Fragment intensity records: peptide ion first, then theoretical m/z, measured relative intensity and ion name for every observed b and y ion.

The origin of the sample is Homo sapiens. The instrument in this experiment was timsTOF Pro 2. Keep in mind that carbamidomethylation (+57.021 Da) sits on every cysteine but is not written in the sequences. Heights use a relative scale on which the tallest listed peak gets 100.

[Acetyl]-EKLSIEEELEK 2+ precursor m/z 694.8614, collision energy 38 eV
276.155 100 y2
389.239 34 y3
500.271 46 b4
518.282 87 y4
776.367 34 y6
1000.483 29 b8
1113.567 51 b9
1242.610 45 b10

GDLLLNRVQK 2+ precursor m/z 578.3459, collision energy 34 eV
286.140 42 b3
399.224 70 b4
512.308 62 b5
644.384 100 y5
757.468 92 y6
782.452 55 b7
870.552 60 y7
881.520 81 b8
983.636 56 y8
1009.579 53 b9

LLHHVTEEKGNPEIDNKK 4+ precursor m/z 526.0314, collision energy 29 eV
251.150 74 b4^2
300.684 51 b5^2
351.208 42 b6^2
364.234 62 b3
389.251 77 y3
415.730 33 b7^2
422.232 75 y7^2
501.293 37 b4
504.278 27 y4
571.812 39 y10^2
600.362 48 b5
617.362 45 y5
629.831 30 b11^2
636.333 31 y11^2
700.854 47 y12^2
742.878 29 b13^2
746.404 43 y6
751.378 49 y13^2
799.420 35 b14^2
800.912 34 y14^2
830.452 24 b7
843.457 45 y7
869.442 100 y15^2
959.495 72 b8
1014.521 24 y9

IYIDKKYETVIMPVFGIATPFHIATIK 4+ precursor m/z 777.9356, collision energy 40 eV
277.155 75 b2
432.282 44 y4
463.777 65 y8^2
514.300 31 y9^2
545.366 100 y5
549.819 48 y10^2
577.808 51 b9^2
627.342 77 b10^2
633.361 97 b5
634.872 53 y12^2
708.406 57 y13^2
749.405 63 b12^2
757.940 77 y14^2
806.466 42 y15^2
829.493 22 y7
847.465 95 b14^2
871.987 68 y16^2
926.546 45 y8
949.510 84 b16^2
1027.594 34 y9
1028.587 51 y19^2
1098.631 17 y10
1154.609 34 b9
1211.715 28 y11
1268.736 51 y12
1366.762 33 b11
1415.805 15 y13
1416.790 19 y25^2
1514.873 44 y14

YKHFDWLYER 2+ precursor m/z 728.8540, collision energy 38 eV
292.166 34 b2
304.162 59 y2
429.224 73 b3
467.225 99 y3
576.293 67 b4
580.309 52 y4
691.320 100 b5
766.388 60 y5
881.415 52 y6
990.483 64 b7
1028.484 78 y7
1165.542 69 y8
1282.589 76 b9
1293.637 70 y9

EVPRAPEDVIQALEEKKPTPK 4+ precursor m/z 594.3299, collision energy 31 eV
244.166 100 y2
345.213 44 y3
442.266 46 y4
497.254 73 b9^2
570.361 77 y5
570.835 58 y10^2
634.864 92 y11^2
691.406 88 y12^2
698.456 51 y6
740.940 68 y13^2
779.405 85 b7
798.454 77 y14^2
827.499 47 y7
894.432 57 b8
911.501 69 y16^2
947.020 70 y17^2
956.541 8 y8
993.500 91 b9
1069.625 16 y9
1106.584 48 b10
1140.662 25 y10
1268.721 21 y11

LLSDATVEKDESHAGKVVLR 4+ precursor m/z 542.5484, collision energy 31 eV
336.232 42 y6^2
371.750 52 y7^2
387.271 13 y3
440.280 54 y8^2
483.796 100 y9^2
548.317 54 y10^2
614.435 30 y5
669.878 55 y12^2
671.456 73 y6
734.399 70 y13^2
742.493 38 y7
783.934 71 y14^2
834.457 76 y15^2
879.552 14 y8
927.489 68 y17^2
966.584 12 y9
971.005 56 y18^2
1201.595 26 b11
1210.654 23 y11

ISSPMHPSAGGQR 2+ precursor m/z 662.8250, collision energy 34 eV
417.220 53 y4
516.249 6 b5
575.290 33 y6
653.308 55 b6
672.342 100 y7
809.401 47 y8
837.392 41 b8
940.442 29 y9
1037.495 22 y10
1124.527 32 y11

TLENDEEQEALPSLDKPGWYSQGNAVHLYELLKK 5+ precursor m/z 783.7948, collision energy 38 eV
275.208 5 y2
458.225 31 b4
501.376 39 y4
522.316 57 y8^2
573.251 34 b5
607.369 27 y10^2
630.419 15 y5
692.901 35 y12^2
702.294 32 b6
793.482 33 y6
800.446 36 y14^2
831.337 31 b7
881.978 33 y15^2
906.566 38 y7
959.395 100 b8
1003.528 33 y17^2
1043.625 22 y8
1052.055 13 y18^2
1088.438 47 b9
1116.102 27 y19^2
1159.475 19 b10
1213.730 22 y10
1230.158 49 y21^2
1272.559 11 b11
1273.674 33 y22^2
1322.200 31 y23^2
1512.853 18 y13

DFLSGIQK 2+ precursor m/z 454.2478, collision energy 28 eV
388.255 54 y3
445.277 72 y4
532.309 100 y5
645.393 35 y6
761.383 30 b7

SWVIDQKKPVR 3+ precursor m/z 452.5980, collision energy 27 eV
274.119 41 b2
371.240 55 y3
373.187 16 b3
378.248 52 y6^2
435.761 39 y7^2
492.303 82 y8^2
499.335 43 y4
541.838 100 y9^2
627.430 46 y5
634.877 23 y10^2
755.489 17 y6
870.516 65 y7
983.600 24 y8
1082.668 14 y9

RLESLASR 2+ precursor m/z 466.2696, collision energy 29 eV
399.235 100 b3
486.267 52 b4
533.304 13 y5
662.347 38 y6
670.388 33 b6
757.420 46 b7
775.431 34 y7